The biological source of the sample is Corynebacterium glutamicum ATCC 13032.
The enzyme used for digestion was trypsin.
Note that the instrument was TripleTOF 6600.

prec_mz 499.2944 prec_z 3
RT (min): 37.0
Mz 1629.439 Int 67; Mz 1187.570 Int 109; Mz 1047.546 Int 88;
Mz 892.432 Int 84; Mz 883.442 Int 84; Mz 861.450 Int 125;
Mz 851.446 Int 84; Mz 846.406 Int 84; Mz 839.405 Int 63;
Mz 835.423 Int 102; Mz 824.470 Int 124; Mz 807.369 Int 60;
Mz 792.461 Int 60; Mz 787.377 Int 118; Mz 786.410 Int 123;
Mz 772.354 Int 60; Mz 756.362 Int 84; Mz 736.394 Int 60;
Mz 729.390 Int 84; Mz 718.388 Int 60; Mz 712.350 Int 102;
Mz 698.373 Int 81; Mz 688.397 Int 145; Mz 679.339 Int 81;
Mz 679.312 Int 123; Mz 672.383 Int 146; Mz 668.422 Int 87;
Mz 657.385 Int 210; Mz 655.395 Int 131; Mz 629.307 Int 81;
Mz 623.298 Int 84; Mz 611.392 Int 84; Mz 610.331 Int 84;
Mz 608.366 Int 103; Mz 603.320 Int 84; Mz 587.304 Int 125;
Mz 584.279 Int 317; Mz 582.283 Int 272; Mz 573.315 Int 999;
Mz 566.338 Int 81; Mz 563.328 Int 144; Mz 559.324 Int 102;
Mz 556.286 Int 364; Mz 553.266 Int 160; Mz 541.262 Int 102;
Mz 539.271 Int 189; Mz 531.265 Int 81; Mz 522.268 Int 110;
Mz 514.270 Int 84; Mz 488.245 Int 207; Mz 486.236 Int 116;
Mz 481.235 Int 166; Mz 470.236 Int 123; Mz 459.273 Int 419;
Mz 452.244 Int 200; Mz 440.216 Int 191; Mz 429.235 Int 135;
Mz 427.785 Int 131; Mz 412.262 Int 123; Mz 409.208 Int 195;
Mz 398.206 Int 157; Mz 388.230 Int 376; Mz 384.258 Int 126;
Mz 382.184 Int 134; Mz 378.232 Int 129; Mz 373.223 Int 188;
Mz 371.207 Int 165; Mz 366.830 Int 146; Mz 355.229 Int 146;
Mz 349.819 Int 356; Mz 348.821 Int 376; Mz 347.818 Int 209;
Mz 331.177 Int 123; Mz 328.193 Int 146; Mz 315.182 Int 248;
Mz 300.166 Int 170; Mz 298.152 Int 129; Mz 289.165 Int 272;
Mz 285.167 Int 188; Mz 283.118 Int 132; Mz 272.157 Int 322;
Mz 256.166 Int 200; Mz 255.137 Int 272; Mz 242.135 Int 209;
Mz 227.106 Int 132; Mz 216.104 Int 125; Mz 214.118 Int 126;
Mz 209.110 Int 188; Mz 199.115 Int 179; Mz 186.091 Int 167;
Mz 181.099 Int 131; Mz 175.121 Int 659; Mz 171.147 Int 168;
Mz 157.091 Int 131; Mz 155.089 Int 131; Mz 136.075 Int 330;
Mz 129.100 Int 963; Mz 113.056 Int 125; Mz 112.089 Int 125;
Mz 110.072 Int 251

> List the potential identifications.
IKVVGVGGGGVNAVNR
How sure: 99%
Not ruled out: none

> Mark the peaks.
[(112.089, "imm(R-NH3)"), (175.121, "y1"), (214.118, "int(GVG)"), (256.166, "int(VVG)"), (289.165, "y2"), (371.207, "y3-NH3"), (388.230, "y3"), (459.273, "y4"), (556.286, "y5-NH3"), (573.315, "y5"), (672.383, "y6"), (729.390, "y7"), (786.410, "y8"), (883.442, "y10-NH3")]

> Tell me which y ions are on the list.
y1, y2, y3, y4, y5, y6, y7 and y8.